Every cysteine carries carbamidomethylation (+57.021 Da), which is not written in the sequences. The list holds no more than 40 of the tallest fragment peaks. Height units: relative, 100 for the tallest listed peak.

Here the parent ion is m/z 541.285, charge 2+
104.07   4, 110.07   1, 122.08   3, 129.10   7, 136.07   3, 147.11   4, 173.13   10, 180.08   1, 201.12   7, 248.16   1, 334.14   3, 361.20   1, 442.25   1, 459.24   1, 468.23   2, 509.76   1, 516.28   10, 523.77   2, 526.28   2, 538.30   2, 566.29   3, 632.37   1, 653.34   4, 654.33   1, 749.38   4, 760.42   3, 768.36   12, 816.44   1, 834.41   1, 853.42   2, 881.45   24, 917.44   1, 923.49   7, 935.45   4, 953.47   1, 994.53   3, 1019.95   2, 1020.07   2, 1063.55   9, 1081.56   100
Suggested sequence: SLIDHPSGQK (prob. 0.99)
Molecular formula: C46H76N14O16; Backbone bonds with an ion: 6 of 9; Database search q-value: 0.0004; Organism: Homo sapiens; Measured neutral mass: 1080.555 Da; Residues whose order the peaks leave open: P6-Q9
Fragment ions: 110.07 -> imm(H) | 129.10 -> y(1)-H2O | 147.11 -> y(1) | 173.13 -> a(2) | 201.12 -> b(2) | 468.23 -> b(9)++ | 516.28 -> y(5) | 538.30 -> a(5) | 566.29 -> b(5) | 653.34 -> y(6) | 768.36 -> y(7) | 881.45 -> y(8) | 917.44 -> b(9)-H2O | 935.45 -> b(9) | 994.53 -> y(9) | 1081.56 -> precursor

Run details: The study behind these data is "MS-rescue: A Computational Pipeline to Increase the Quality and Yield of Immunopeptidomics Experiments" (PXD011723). Material from Homo sapiens was analysed. The analysis was done without digesting the sample with a protease. These spectra were measured on Orbitrap Fusion Lumos.